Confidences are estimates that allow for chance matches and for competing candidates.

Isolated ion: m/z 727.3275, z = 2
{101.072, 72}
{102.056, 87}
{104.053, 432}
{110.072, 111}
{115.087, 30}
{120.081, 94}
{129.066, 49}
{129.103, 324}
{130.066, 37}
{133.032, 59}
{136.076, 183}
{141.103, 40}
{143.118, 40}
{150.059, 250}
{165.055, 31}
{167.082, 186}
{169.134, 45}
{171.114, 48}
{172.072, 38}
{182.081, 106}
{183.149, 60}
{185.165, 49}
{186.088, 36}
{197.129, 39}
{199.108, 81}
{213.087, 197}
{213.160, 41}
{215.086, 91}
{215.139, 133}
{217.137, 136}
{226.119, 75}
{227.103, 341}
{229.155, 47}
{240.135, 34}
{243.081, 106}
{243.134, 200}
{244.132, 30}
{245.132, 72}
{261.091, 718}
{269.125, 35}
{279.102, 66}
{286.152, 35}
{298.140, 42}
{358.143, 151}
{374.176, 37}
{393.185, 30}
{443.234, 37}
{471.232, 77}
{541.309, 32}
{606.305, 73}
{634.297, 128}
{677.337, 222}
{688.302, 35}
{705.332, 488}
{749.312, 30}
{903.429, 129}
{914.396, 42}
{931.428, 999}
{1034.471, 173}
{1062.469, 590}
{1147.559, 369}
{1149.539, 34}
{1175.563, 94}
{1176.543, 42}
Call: REQGYAPEMIEM
Reliability: 0.99
Modifications: none
Error: +1.9 ppm
Explained intensity: 75%
Neutral mass: 1452.640 Da
Order not shown by the fragments: R1-E2, Q3-G4, P7-E8
Fragment matches: b8+ at 931.428 | y2-H2O+ at 261.091 | b9+ at 1062.469 | b6+ at 705.332 | immonium M at 104.053 | a10+ at 1147.559 | internal-PE at 227.103 | y1+ at 150.059 | a6+ at 677.337 | internal-IE at 243.134 | immonium Y at 136.076 | a9+ at 1034.471 | internal-PEM at 358.143 | internal-MI-CO at 217.137 | internal-IE-CO at 215.139 | a8+ at 903.429 | b5+ at 634.297 | b10+ at 1175.563 | immonium E at 102.056 | internal-PE-CO at 199.108 | b4+ at 471.232 | a5+ at 606.305 | immonium Q at 101.072 | internal-MI at 245.132 | y2+ at 279.102 | b8-NH3+ at 914.396 | internal-APE at 298.140 | y3-H2O+ at 374.176 | a4+ at 443.234 | internal-QG at 186.088 | b6-NH3+ at 688.302 | b2+ at 286.152 | b2-NH3+ at 269.125 | b7-NH3++ at 393.185

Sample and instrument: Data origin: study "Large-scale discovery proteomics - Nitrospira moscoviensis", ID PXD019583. Sample source (organism): Nitrospira moscoviensis. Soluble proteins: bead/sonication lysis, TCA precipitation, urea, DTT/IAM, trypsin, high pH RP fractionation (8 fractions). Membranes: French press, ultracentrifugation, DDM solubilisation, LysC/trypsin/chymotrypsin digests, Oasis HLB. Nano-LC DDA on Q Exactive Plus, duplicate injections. Sample details: strain: M-1; genome: NZ_CP011801.1; material: cells; medium: NOB mineral salts medium with nitrite; setting: membrane bioreactor, steady state; extract: membrane protein fraction (DDM solubilised). Proteolysis: chymotrypsin.